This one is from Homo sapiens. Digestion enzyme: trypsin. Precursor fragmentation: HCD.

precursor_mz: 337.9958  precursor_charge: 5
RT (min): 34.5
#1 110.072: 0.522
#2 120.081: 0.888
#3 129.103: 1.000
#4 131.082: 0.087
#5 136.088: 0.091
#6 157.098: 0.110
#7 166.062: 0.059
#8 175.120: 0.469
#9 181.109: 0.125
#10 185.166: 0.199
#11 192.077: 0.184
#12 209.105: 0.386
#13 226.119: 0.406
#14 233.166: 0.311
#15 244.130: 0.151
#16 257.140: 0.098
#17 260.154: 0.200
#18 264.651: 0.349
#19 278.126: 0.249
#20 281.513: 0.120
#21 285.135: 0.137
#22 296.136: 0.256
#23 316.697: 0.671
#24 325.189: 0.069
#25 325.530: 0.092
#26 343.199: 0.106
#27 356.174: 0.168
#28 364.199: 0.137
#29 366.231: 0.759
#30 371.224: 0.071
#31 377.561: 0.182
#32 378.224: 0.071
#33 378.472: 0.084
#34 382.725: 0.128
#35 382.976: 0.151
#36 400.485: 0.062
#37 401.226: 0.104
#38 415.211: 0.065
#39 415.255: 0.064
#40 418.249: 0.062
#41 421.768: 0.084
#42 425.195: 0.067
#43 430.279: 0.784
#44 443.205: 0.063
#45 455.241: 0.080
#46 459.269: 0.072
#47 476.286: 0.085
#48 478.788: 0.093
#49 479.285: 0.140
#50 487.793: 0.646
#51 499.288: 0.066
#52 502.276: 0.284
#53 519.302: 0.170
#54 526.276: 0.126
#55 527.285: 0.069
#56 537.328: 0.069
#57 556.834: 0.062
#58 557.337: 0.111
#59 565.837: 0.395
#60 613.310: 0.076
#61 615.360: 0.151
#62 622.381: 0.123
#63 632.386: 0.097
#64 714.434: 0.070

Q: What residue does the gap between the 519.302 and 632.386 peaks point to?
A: A difference of 113.084 is observed; it matches leucine or isoleucine (L/I), residue mass 113.084.

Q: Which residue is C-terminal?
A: Residue: arginine (R).

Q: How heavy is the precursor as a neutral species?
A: Taking the proton mass 1.00728 off the m/z and then multiplying by 5 gives 1684.943 Da.

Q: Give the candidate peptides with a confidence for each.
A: SAHFLGVDKVITSRR [very high]

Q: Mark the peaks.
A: 175.120 = y1, 418.249 = y3, 519.302 = y4, 260.154 = y4^2, 632.386 = y5, 316.697 = y5^2, 366.231 = y6^2, 430.279 = y7^2, 487.793 = y8^2, 325.530 = y8^3, 537.328 = y9^2, 565.837 = y10^2, 377.561 = y10^3, 622.381 = y11^2, 415.255 = y11^3, 296.136 = b3, 443.205 = b4, 613.310 = b6, 401.226 = y3-17, 502.276 = y4-17, 615.360 = y5-17, 714.434 = y6-17, 421.768 = y7-17^2, 478.788 = y8-18^2, 556.834 = y10-18^2, 278.126 = b3-18, 425.195 = b4-18, 131.082 = a2, 415.211 = a4, 129.103 = int. GV-28, 157.098 = int. GV, 181.109 = int. AH-28, 209.105 = int. AH, 244.130 = int. DK, 257.140 = int. HF-28, 285.135 = int. HF, 343.199 = int. VDK, 356.174 = int. AHF, 455.241 = int. HFLG, 110.072 = H immonium, 120.081 = F immonium

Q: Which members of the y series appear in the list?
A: y1, y3, y4, y5, y6, y7, y8, y9, y10 and y11.

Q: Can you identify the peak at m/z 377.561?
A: Identity of m/z 377.561: y10^3 - the last 10 residues (GVDKVITSRR), charge 3+.

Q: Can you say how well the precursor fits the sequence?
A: The expected m/z is 337.9947, making the error +3.2 ppm.

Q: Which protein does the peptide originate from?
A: rRNA methyltransferase 1, mitochondrial (MRM1, Q6IN84), residues 165 to 179.